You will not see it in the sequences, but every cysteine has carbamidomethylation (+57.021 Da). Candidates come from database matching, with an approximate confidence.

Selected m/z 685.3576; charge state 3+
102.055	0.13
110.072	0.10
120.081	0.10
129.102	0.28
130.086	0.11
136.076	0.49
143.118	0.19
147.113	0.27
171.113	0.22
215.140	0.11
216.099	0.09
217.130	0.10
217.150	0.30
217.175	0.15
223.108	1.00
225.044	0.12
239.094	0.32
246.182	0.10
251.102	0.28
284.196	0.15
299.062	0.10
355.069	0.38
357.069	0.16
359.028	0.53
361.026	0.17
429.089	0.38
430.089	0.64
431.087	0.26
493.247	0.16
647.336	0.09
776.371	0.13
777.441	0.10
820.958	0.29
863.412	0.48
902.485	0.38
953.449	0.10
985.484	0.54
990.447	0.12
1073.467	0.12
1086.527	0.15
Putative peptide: SYYSQVNKEDRPELVVK (prob. 0.90)
PTMs: none
Elemental formula: C91H144N24O30
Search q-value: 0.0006
Source protein: Protein SCAI (SCAI, Q8N9R8)
Protein positions: 161-177
What each peak is:
a(2)	223.108
imm(Y)	136.076
y(15)^2+	902.485
y(14)^2+	820.958
b(2)	251.102
y(1)-H2O	129.102
y(1)	147.113
imm(E)	102.055
y(1)-NH3	130.086
y(2)	246.182
y(13)^2+	777.441
b(8)-NH3	953.449

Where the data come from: The analysed material came from Homo sapiens. The sample: material: brain tissue; clinical group: idiopathic Parkinson's disease. The protease here was trypsin. Precursors were fragmented using HCD; instrument: Q Exactive HF.